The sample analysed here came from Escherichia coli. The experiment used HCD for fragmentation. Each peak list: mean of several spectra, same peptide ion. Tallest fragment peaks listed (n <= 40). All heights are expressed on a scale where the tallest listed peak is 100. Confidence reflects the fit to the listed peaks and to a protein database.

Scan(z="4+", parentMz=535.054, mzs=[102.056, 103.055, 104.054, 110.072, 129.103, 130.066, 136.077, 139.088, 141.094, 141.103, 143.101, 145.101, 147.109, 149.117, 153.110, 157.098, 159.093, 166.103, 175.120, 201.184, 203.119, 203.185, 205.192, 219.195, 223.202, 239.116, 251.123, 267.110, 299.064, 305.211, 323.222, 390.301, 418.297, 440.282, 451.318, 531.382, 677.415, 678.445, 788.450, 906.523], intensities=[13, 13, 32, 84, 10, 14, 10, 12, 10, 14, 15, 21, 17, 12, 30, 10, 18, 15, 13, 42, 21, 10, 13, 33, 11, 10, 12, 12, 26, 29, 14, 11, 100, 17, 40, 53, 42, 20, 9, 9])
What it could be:
1. [iTRAQ8plex]-LIFMGVEHTQPEK[iTRAQ8plex]	confident, 99%
From protein: Exopolyphosphatase (ppx, P0AFL6) | Protein positions: 124-136
Fragment annotation: 102.056 is immonium E | 104.054 is immonium M | 110.072 is immonium H | 129.103 is internal GV-CO | 157.098 is internal GV | 239.116 is internal HT | 267.110 is internal EH | 305.211 is whole tag | 390.301 is a1+ | 418.297 is b1+ | 451.318 is y1+ | 531.382 is b2+ | 677.415 is y3+ | 678.445 is b3+ | 788.450 is y4-NH3+ | 906.523 is y5+